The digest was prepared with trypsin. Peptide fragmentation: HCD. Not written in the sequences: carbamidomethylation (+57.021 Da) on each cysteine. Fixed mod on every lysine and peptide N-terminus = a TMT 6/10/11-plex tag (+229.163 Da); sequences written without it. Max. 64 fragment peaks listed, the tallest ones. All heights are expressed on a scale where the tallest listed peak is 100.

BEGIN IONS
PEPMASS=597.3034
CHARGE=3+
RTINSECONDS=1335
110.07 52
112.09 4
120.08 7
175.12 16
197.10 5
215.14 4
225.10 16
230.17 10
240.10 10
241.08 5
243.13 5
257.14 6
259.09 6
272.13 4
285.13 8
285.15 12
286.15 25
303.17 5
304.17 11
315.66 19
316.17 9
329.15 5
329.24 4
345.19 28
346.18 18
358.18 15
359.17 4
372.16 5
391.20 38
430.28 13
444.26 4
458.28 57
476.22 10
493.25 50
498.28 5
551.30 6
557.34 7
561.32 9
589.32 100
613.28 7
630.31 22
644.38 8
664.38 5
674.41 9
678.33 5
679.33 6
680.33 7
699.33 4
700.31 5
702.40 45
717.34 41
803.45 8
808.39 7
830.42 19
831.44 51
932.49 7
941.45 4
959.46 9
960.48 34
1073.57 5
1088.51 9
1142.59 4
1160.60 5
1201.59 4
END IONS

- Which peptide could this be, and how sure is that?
  DIMIEELSHFGNR [99%]

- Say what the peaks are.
  110.07 -> immonium H | 112.09 -> immonium R-17 | 120.08 -> immonium F | 175.12 -> y1 | 197.10 -> internal SH-28 | 215.14 -> internal IE-28 | 225.10 -> internal SH | 230.17 -> intact tag | 241.08 -> internal EE-18 | 243.13 -> internal IE | 257.14 -> internal HF-28 | 259.09 -> internal EE | 272.13 -> y2-17 | 285.13 -> internal HF | 315.66 -> y5^2+ | 329.15 -> y3-17 | 345.19 -> b1 | 346.18 -> y3 | 359.17 -> y6^2+ | 372.16 -> internal SHF | 430.28 -> a2 | 458.28 -> b2 | 476.22 -> y4-17 | 493.25 -> y4 | 561.32 -> a3 | 589.32 -> b3 | 613.28 -> y5-17 | 630.31 -> y5 | 674.41 -> a4 | 699.33 -> y6-18 | 700.31 -> y6-17 | 702.40 -> b4 | 717.34 -> y6 | 803.45 -> a5 | 830.42 -> y7 | 831.44 -> b5 | 932.49 -> a6 | 941.45 -> y8-18 | 959.46 -> y8 | 960.48 -> b6 | 1073.57 -> b7 | 1088.51 -> y9 | 1142.59 -> b8-18 | 1160.60 -> b8 | 1201.59 -> y10